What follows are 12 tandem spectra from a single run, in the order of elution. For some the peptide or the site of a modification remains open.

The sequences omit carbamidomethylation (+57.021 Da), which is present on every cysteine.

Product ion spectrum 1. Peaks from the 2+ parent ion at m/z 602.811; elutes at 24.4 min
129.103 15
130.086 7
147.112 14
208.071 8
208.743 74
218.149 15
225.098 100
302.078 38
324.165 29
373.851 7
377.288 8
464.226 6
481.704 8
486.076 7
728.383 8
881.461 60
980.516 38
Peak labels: 129.103 = y1-H2O; 130.086 = y1-NH3; 147.112 = y1; 225.098 = b2; 324.165 = b3; 881.461 = y9; 980.516 = y10
Candidates:
1. SHVSTSTASSIK | probable
PTMs: none
Backbone bonds with an ion: 3 of 11
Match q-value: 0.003
Protein: Uncharacterized protein (BSQ49_02050, A0A3Q8CX26)
Organism: Liquorilactobacillus hordei

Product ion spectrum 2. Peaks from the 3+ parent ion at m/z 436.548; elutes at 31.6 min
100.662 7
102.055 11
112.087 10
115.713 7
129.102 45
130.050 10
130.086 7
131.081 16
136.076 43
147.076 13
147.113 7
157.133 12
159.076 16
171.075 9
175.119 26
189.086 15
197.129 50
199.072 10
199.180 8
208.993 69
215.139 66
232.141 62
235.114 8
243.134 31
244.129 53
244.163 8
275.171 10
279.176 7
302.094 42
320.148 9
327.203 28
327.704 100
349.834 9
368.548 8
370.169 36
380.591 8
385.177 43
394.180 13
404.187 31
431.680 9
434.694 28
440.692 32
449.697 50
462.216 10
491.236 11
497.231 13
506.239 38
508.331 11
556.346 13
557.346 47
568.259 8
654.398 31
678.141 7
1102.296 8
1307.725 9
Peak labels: nothing assigned
Candidates: unassigned

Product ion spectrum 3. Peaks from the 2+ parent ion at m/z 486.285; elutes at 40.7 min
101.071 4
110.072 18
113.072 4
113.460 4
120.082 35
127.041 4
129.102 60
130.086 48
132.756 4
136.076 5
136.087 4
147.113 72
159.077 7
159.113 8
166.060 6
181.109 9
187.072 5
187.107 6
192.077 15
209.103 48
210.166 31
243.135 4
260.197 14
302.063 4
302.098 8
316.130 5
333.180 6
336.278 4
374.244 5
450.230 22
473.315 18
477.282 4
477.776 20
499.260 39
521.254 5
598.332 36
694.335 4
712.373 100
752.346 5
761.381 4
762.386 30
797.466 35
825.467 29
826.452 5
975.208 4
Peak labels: 129.102 = y1-H2O; 130.086 = y1-NH3; 147.113 = y1; 260.197 = y2; 374.244 = y3; 473.315 = y4; 477.282 = prec-H2O++; 477.776 = prec-NH3++; 499.260 = b4; 598.332 = b5; 712.373 = b6; 797.466 = a7; 825.467 = b7
Candidates:
1. NRLDVNIK | favoured

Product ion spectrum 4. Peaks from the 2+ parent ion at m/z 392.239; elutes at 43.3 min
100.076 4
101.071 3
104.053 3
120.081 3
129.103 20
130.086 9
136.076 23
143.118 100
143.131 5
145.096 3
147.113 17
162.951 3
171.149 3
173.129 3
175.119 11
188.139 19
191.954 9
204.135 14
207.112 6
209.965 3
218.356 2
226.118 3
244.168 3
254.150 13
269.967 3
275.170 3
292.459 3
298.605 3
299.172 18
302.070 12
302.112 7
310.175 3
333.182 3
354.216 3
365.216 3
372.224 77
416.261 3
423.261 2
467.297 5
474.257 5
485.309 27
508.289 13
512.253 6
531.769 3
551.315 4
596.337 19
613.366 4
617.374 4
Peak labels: 101.071 = Q immonium; 129.103 = y1-H2O; 130.086 = y1-NH3; 147.113 = y1; 275.170 = y2; 299.172 = b3; 354.216 = y3-H2O; 372.224 = y3; 467.297 = y4-H2O; 485.309 = y4
Candidates:
1. [Acetyl]-AGKIPQK | uncertain
2. AGK[Acetyl]IPQK | outside chance
The site of the modification is ambiguous.

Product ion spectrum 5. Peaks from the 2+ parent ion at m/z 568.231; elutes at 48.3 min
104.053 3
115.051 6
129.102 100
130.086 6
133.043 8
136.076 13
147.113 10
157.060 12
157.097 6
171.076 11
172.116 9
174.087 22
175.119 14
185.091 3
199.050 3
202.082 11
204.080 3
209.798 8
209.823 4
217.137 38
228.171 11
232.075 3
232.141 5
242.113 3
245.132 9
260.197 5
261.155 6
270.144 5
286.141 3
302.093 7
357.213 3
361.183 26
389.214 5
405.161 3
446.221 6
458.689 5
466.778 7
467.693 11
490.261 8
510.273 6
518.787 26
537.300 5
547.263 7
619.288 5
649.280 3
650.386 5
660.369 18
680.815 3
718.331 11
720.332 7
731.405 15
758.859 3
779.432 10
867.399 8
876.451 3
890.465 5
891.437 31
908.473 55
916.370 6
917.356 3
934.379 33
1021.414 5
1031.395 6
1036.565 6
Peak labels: nothing assigned
Candidates: no reliable match
Part of the spectrum fits: VKEELNYLK, 2+, precursor 568.32. Ions: 147.113 = y1; 228.171 = b2; 260.197 = y2; 357.213 = b3; 537.300 = y4; 650.386 = y5; 779.432 = y6; 876.451 = b7; 908.473 = y7; 1036.565 = y8

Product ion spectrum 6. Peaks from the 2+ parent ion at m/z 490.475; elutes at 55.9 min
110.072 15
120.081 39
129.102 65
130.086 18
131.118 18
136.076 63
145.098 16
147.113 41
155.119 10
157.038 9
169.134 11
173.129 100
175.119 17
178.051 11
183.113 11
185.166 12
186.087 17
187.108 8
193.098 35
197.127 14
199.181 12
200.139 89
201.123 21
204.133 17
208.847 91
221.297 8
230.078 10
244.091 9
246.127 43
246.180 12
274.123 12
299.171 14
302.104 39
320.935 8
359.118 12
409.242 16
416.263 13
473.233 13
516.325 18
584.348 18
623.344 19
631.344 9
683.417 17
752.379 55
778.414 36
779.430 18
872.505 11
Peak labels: nothing assigned
Candidates: no confident match

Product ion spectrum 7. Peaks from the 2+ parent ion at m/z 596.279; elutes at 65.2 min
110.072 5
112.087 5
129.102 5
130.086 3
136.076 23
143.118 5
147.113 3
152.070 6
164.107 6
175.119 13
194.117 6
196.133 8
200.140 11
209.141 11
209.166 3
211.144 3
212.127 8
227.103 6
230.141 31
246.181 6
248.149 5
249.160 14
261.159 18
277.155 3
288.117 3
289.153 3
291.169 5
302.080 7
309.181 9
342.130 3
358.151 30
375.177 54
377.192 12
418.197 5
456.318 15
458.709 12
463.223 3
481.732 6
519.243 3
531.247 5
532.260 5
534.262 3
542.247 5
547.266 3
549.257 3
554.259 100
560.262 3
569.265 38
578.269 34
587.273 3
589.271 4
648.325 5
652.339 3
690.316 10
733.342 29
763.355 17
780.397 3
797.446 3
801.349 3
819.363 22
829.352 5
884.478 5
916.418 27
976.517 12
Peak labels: nothing assigned
Candidates: unidentified

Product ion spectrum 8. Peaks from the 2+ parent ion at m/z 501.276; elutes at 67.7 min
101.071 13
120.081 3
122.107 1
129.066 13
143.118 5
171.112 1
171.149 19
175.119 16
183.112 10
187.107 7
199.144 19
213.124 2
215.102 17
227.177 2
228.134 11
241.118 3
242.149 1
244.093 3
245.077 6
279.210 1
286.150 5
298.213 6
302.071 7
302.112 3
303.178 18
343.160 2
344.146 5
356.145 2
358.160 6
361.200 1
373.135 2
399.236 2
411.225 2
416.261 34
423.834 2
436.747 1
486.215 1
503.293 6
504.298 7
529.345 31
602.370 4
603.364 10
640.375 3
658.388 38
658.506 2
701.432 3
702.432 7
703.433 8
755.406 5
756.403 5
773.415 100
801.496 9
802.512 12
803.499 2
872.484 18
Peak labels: 101.071 = a2; 129.066 = b2; 143.118 = internal AV-CO; 171.112 = internal AV; 175.119 = y1; 187.107 = internal VD-CO; 215.102 = internal VD; 227.177 = internal LL; 228.134 = b3; 242.149 = internal LQ; 245.077 = internal DE; 286.150 = y2-NH3; 303.178 = y2; 343.160 = b4; 344.146 = internal VDE; 358.160 = internal DEL; 399.236 = y3-NH3; 416.261 = y3; 436.747 = y7++; 529.345 = y4; 640.375 = y5-H2O; 658.388 = y5; 755.406 = y6-H2O; 756.403 = y6-H2O isotope; 773.415 = y6; 872.484 = y7
Candidates:
1. GAVDELLQR with an M+1 precursor | probable
PTMs: none
Backbone bonds with an ion: 7 of 8

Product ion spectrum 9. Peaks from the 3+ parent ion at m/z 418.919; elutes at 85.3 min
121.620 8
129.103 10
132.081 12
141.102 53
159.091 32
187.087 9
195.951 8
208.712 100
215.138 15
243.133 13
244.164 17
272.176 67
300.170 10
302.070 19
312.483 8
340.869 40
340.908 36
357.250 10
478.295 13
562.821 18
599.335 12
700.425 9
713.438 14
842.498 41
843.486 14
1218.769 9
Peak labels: 129.103 = y1-H2O; 159.091 = W immonium; 244.164 = y2; 272.176 = a2; 300.170 = b2; 357.250 = y3; 478.295 = y8++; 562.821 = y9-NH3++; 842.498 = y7
Candidates:
1. IWLEEVKLPK | favoured

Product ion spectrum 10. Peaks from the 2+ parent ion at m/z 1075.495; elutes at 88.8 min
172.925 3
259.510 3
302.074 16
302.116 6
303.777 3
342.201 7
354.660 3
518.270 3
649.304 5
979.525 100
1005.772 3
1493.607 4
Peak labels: 342.201 = b3; 518.270 = y5; 649.304 = y6; 1493.607 = y13
Candidates:
1. IIDLMADQEDVEEMGGTQR | uncertain

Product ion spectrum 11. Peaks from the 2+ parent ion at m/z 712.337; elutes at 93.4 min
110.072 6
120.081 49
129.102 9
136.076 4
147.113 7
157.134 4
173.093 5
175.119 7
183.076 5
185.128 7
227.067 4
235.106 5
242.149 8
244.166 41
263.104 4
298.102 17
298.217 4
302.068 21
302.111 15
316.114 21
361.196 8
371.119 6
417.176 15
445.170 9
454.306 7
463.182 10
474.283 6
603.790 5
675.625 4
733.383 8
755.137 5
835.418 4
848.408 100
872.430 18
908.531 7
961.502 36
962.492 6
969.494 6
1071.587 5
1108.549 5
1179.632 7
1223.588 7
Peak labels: nothing assigned
Candidates: no confident match

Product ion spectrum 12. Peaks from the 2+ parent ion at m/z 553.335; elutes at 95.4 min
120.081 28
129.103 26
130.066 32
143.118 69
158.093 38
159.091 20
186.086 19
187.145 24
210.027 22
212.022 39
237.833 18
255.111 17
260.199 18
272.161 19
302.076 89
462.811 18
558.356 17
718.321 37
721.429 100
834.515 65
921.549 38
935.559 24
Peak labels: 129.103 = y1-H2O; 143.118 = a2; 272.161 = b3; 558.356 = y5; 721.429 = y6; 834.515 = y7; 935.559 = y8
Candidates:
1. GLTLYLLGQK | probable
PTMs: none
Backbone bonds with an ion: 4 of 9
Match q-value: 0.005
Protein: Transcriptional regulator (BSQ49_10535, A0A3Q8CY57)
Organism: Liquorilactobacillus hordei

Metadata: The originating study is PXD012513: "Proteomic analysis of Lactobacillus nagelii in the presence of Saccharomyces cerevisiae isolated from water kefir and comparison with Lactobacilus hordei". Conditions of this sample: organism: Liquorilactobacillus hordei; strain: TMW 1.1822; material: whole culture cells; treatment: none (single culture); time: 10 hour; medium: water kefir medium. The digestion used trypsin. For these measurements the instrument was Q Exactive HF and fragmentation was done by HCD.